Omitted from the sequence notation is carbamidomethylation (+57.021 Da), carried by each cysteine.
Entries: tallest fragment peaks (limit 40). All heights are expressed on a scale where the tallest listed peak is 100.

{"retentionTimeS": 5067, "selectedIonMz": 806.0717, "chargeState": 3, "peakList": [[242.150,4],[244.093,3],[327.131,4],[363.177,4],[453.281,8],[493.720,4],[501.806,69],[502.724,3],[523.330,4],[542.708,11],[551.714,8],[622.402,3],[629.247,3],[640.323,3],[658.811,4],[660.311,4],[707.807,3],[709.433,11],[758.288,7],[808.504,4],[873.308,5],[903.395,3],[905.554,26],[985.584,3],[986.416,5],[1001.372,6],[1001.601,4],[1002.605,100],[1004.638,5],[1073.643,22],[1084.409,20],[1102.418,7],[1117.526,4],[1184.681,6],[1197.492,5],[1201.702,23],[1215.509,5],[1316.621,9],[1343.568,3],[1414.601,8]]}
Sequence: GHVS[Phospho]PAEDQTIQAPPVSVSALAR[Label:13C(6)]
Chance of being right: 99%
PTMs: phosphorylation on S4 and a heavy SILAC label on R23
Elemental formula: C94[13C]6H165N30O37P
Cleavages seen: 13 of 22
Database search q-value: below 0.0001
Protein: Run domain Beclin-1-interacting and cysteine-rich domain-containing protein (RUBCN, Q92622)
Residues: 263-285
Precursor neutral mass: 2415.193 Da
Order not fixed by the main ion series: G1-A6, S19-R23
Identified fragments:
242.150 internal-IQ
244.093 internal-DQ
363.177 b4-H3PO4
453.281 y9^2+
501.806 y10^2+
502.724 b10-H3PO4^2+
523.330 y5
542.708 b10-H2O^2+
551.714 b10^2+
622.402 y6
629.247 b6
658.811 b13-H3PO4^2+
660.311 b7-H3PO4
707.807 b13^2+
709.433 y7
758.288 b7
808.504 y8
873.308 b8
903.395 b9-H3PO4
905.554 y9
985.584 y10-NH3
1001.372 b9
1002.605 y10
1073.643 y11
1084.409 b10-H2O
1102.418 b10
1117.526 b11-H3PO4
1184.681 y12-NH3
1197.492 b11-H2O
1201.702 y12
1215.509 b11
1316.621 b13-H3PO4
1343.568 b12
1414.601 b13

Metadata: Species: Homo sapiens. Sample details: strain: Jurkat (CD22BBz CAR clone) co-incubated with NALM6; material: cells; time: 15 min co-incubation; extract: phosphopeptides (TiO2 and Fe-NTA enrichment); fraction: high pH fraction 5. Digestion of the proteins employed trypsin. The measurements used Q Exactive HF-X as the mass spectrometer and HCD for fragmentation.